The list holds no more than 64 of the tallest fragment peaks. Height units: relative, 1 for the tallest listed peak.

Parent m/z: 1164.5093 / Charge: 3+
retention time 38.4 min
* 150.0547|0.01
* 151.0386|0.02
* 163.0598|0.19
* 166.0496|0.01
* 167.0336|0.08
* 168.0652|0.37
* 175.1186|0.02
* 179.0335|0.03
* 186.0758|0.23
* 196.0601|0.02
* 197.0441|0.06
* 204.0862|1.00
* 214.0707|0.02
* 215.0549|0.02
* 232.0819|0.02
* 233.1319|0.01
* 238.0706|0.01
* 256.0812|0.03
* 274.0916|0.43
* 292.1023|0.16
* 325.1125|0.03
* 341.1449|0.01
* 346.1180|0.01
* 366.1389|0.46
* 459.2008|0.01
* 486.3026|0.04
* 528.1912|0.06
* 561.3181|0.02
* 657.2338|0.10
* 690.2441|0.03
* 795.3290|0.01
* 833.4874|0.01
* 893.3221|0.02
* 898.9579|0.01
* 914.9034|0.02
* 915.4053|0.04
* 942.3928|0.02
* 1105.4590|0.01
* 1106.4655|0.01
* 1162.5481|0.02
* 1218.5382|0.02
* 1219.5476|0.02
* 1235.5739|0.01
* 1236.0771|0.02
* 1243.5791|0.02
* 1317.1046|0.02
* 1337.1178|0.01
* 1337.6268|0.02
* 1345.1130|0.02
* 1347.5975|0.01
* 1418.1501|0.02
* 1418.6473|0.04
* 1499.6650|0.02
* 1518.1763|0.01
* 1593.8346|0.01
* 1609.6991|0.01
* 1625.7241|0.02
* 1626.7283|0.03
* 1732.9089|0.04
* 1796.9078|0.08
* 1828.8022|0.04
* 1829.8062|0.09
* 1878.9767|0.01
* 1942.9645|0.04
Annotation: ox HexNAc-2H2O at 168.07, y_1 at 175.12, ox HexNAc-H2O at 186.08, ox HexNAc at 204.09, a_2 at 233.13, ox NeuAc-H2O at 274.09, ox NeuAc at 292.10, ox HexHexNAc at 366.14, y_4 at 486.30, ox Hex2HexNAc at 528.19, ox HexHexNAcNeuAc at 657.23, y_7 at 833.49, Y1 2+ at 898.96, Y4 2+ at 1162.55, Y5 2+ at 1243.58, Y0 at 1593.83, Y1 at 1796.91, Y1+Fuc at 1942.96
Candidate: M(ox)IEN(HexNAc4Hex4Fuc1NeuAc1)GSLSFLPTLR - fairly confident
Bond coverage: 3 of 13
Observed mass: 3490.506 Da
Residues the ladder does not order: M1-L7, S8-L10, P11-L13

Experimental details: The proteins had been digested by trypsin. The fragmentation method was HCD.